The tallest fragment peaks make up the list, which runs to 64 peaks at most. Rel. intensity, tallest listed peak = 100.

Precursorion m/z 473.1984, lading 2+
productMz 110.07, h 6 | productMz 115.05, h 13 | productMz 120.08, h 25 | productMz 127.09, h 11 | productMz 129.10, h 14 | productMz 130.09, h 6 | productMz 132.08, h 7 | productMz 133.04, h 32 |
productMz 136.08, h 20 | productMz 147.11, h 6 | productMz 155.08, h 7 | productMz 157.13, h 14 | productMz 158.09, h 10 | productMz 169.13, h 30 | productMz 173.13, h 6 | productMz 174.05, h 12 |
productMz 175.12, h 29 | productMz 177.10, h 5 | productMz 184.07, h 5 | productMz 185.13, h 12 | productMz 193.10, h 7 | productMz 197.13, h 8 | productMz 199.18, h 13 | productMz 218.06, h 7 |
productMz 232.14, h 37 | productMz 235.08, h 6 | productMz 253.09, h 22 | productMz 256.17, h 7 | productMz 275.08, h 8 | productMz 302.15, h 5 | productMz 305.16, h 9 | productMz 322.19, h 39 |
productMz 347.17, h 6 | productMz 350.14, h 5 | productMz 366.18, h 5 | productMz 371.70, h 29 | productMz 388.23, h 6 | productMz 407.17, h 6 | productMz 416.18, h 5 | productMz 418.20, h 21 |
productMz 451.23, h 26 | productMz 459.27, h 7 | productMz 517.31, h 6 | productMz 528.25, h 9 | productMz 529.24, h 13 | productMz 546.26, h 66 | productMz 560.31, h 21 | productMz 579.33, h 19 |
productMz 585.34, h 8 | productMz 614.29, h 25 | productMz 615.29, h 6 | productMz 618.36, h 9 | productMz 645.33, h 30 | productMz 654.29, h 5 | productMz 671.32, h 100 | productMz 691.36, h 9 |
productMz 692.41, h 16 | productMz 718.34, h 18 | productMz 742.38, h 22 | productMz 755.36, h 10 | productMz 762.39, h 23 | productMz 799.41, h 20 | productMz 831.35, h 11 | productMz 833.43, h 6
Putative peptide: GGC[+57.0215]GYEFR
ID confidence: 99%
Competing matches: nothing close
Precursor error: +1.3 ppm | Explained intensity: 37% | Bond coverage: 6 of 7 | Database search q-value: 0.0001 | Source protein: Conserved protein (Rv3207c, O05859) | Precursor neutral mass: 944.382 Da
Interpreted peaks: 115.05 is b(2); 120.08 is Imm-F; 133.04 is Imm-C(cam); 136.08 is Imm-Y; 158.09 is y(1)-NH3; 175.12 is y(1); 275.08 is b(3); 305.16 is y(2)-NH3; 322.19 is y(2); 350.14 is int. GYE; 407.17 is y(6)-H2O^2+; 416.18 is y(6)^2+; 451.23 is y(3); 614.29 is y(4); 654.29 is y(5)-NH3; 671.32 is y(5); 831.35 is y(6)
Looks chimeric with: FGPVQADGR [z=2] - 232.14 is y(2); 302.15 is b(3); 347.17 is y(3); 418.20 is y(4); 546.26 is y(5); 645.33 is y(6); 742.38 is y(7); 799.41 is y(8)

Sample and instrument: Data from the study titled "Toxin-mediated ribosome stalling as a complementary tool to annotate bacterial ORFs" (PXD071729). This one is from Mycobacterium tuberculosis H37Rv. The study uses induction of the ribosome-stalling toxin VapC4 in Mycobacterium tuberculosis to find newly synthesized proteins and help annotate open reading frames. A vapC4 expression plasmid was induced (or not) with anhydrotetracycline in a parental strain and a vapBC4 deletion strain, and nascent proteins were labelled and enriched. Enzyme used for proteolysis: trypsin. Source instrument: Orbitrap Eclipse.